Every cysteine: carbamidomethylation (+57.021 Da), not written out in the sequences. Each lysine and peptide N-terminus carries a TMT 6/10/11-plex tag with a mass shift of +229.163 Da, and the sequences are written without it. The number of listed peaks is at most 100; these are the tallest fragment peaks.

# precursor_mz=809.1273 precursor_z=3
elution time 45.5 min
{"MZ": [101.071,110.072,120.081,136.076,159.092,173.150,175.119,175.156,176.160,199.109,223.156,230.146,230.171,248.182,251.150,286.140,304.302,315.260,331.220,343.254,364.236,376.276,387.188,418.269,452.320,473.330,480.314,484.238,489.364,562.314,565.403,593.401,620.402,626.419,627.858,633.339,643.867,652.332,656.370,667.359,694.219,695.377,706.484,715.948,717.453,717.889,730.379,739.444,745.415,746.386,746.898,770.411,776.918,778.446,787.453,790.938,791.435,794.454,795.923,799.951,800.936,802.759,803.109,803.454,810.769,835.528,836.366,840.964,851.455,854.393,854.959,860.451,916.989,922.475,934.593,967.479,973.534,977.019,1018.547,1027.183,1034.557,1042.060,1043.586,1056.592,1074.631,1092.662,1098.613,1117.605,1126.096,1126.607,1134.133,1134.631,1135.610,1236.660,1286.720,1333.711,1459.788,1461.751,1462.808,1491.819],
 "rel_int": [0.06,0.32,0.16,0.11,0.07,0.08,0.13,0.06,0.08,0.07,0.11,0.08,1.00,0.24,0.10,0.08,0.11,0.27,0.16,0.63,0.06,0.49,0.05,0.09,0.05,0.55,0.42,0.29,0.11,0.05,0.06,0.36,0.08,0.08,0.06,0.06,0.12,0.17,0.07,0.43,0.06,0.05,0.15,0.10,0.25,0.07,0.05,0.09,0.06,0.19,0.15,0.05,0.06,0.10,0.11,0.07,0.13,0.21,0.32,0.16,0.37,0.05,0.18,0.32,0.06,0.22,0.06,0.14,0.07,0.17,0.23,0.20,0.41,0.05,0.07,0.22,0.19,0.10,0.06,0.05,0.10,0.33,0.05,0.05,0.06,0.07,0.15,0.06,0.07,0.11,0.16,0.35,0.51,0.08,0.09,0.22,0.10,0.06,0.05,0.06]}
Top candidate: unknown

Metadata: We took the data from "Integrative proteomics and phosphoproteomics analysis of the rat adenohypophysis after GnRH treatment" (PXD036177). Organism(s): Rattus norvegicus. Sample details: material: adenohypophysis; multiplexed conditions: negative control and GnRH (gonadorelin) treated. Digest: trypsin. The measurements used Q Exactive HF as the mass spectrometer and HCD for fragmentation.